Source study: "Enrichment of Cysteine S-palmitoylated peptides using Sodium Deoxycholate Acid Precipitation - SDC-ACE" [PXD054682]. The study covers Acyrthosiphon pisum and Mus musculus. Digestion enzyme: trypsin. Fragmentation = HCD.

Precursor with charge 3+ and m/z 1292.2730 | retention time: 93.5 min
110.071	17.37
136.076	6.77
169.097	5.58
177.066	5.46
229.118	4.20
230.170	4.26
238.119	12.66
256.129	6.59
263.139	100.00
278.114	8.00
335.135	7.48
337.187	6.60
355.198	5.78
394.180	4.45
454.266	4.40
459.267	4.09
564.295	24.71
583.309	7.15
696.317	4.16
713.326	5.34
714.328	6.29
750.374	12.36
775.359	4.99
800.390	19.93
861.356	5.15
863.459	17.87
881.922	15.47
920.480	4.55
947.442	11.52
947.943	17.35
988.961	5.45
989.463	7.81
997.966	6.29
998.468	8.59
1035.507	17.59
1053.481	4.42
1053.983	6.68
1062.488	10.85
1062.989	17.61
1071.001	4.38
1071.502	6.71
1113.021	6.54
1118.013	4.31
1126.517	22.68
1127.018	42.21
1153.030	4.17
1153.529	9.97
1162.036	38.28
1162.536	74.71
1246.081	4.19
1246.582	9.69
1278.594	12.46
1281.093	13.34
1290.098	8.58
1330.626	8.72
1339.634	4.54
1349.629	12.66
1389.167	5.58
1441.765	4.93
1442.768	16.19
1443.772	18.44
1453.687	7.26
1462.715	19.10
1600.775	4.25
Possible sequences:
1. [TMTpro]-GSDWLGDQDAIHYMTEQAPASVVELENYGMPF, probability 0.99
Explained intensity: 85%; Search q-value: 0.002; Protein match: Succinate dehydrogenase [ubiquinone] flavoprotein subunit, mitochondrial (Sdha, Q8K2B3); Residues: 129-160; Order not fixed by the main ion series: G1-D3, Q8-D9, P19-A20, S21-G29, P31-F32
Labelled peaks: 110.071 H immonium | 136.076 Y immonium | 169.097 AP internal | 229.118 VE internal | 238.119 PAS-H2O internal | 256.129 PAS internal | 263.139 y2+ | 278.114 NY internal | 335.135 NYG internal | 355.198 PASV internal | 394.180 y3+ | 454.266 PASVV internal | 564.295 b3+ | 583.309 PASVVE internal | 750.374 b4+ | 800.390 b12++ | 863.459 b5+ | 881.922 b13++ | 920.480 b6+ | 947.442 b14++ | 947.943 b14++ iso1 | 988.961 b15-H2O++ | 989.463 b15-H2O++ iso1 | 997.966 b15++ | 998.468 b15++ iso1 | 1035.507 b7+ | 1053.481 b16-H2O++ | 1053.983 b16-NH3++ | 1062.488 b16++ | 1062.989 b16++ iso1 | 1118.013 b17-NH3++ | 1126.517 b17++ | 1127.018 b17++ iso1 | 1153.030 b18-H2O++ | 1153.529 b18-NH3++ | 1162.036 b18++ | 1162.536 b18++ iso1 | 1246.081 b20++ | 1246.582 b20++ iso1 | 1278.594 b9+ | 1281.093 b21-NH3++ | 1290.098 y23-H2O++ | 1330.626 b22-NH3++ | 1349.629 b10+ | 1462.715 b11+